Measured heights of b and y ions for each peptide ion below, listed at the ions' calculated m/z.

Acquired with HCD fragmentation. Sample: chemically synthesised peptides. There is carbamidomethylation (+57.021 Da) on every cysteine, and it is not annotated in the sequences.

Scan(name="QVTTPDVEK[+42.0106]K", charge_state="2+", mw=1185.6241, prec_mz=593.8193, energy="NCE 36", m_z=[147.113, 228.134, 317.218, 329.182, 379.208, 446.261, 545.329, 660.356, 757.409, 858.457, 959.504, 1058.573], RelativeIntensity=[19, 20, 92, 4, 29, 27, 33, 15, 100, 14, 36, 3], ann=["y1", "b2", "y2", "b3", "y6^2", "y3", "y4", "y5", "y6", "y7", "y8", "y9"])

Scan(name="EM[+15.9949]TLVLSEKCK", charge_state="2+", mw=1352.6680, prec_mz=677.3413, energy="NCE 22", m_z=[147.113, 277.085, 307.143, 378.133, 435.238, 491.217, 539.302, 564.281, 590.285, 612.820, 651.313, 703.370, 764.397, 863.466, 976.550, 1077.597, 1207.570], RelativeIntensity=[15, 36, 21, 20, 19, 30, 14, 7, 26, 19, 57, 9, 100, 75, 29, 53, 6], ann=["y1", "b2", "y2", "b3", "y3", "b4", "y9^2", "y4", "b5", "y10^2", "y5", "b6", "y6", "y7", "y8", "y9", "b10"])

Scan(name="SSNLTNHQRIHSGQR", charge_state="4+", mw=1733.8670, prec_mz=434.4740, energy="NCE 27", m_z=[175.071, 175.119, 233.130, 289.114, 360.199, 373.536, 402.198, 411.550, 427.241, 445.233, 447.231, 459.232, 482.927, 491.270, 520.942, 549.952, 559.800, 584.290, 616.821, 667.345, 697.374, 723.887], RelativeIntensity=[19, 2, 2, 3, 1, 5, 1, 5, 5, 36, 8, 3, 45, 15, 100, 72, 16, 5, 21, 51, 1, 8], ann=["b2", "y1", "y6^3", "b3", "y3", "y9^3", "b4", "y10^3", "y7^2", "y11^3", "y4", "b12^3", "y12^3", "y8^2", "y13^3", "y14^3", "y9^2", "y5", "y10^2", "y11^2", "y6", "y12^2"])

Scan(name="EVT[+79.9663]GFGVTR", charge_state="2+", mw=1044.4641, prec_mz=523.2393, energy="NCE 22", m_z=[175.119, 229.118, 276.167, 375.235, 409.184, 410.132, 432.257, 458.718, 579.325, 614.222, 636.346, 817.360], RelativeIntensity=[6, 12, 36, 9, 2, 5, 100, 3, 21, 2, 24, 23], ann=["y1", "b2", "y2", "y3", "y7^2", "b3", "y4", "y8^2", "y5", "b5", "y6", "y7"])

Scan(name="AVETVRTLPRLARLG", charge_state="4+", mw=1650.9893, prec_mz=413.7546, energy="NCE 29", m_z=[171.113, 451.621, 488.632, 494.635, 498.819, 527.658], RelativeIntensity=[3, 7, 8, 100, 2, 33], ann=["b2", "y12^3", "b13^3", "y13^3", "y9^2", "y14^3"])